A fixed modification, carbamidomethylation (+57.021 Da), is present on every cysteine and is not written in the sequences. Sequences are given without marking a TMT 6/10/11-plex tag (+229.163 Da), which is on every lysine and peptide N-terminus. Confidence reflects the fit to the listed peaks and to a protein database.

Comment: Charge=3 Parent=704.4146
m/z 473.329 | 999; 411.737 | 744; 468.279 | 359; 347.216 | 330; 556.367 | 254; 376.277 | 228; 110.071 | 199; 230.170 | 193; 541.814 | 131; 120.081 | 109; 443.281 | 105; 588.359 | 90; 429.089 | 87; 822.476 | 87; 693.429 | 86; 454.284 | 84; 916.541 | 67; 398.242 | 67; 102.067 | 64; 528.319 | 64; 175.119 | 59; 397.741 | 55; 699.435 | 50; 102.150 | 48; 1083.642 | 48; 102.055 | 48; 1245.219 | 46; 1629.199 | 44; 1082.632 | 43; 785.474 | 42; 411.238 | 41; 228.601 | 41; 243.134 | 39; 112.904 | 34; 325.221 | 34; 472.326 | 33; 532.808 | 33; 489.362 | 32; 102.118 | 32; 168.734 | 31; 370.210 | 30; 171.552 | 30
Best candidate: NVIHELFLNTLDPK
Confidence in the match: very high, 99%
Alternative assignments: none in contention
Elemental formula: C92[13C]8H161N21[15N]2O26 | Calculated monoisotopic mass: 2110.2192 Da | Mass error: +1.3 ppm | Bonds covered: 10 of 13 | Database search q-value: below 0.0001 | Protein: Acyl-CoA thioesterase 9 (Acot9, F7ETS0) | Location: 265-278 | Neutral mass: 2110.222 Da
Ions assigned:
102.055 → imm. E
110.071 → imm. H
120.081 → imm. F
230.170 → tag ion
243.134 → internal EL
347.216 → b4²⁺
376.277 → y1
411.737 → b5²⁺
443.281 → b2
468.279 → b6²⁺
473.329 → y2
532.808 → b7-H2O²⁺
541.814 → b7²⁺
556.367 → b3
588.359 → y3
693.429 → b4
785.474 → y5-NH3
822.476 → b5
916.541 → y6
1082.632 → b7
1083.642 → b7 13C

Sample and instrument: Source species: Rattus norvegicus. Recorded for this sample: strain: INS-1E; material: cell lysate; medium: Krebs-Ringer bicarbonate HEPES buffer; multiplexed conditions: high glucose 16.7 mM and low glucose 2.5 mM at 5, 30 and 60 min. Peptides were generated by digestion with trypsin. Note that the instrument was LTQ Orbitrap Elite.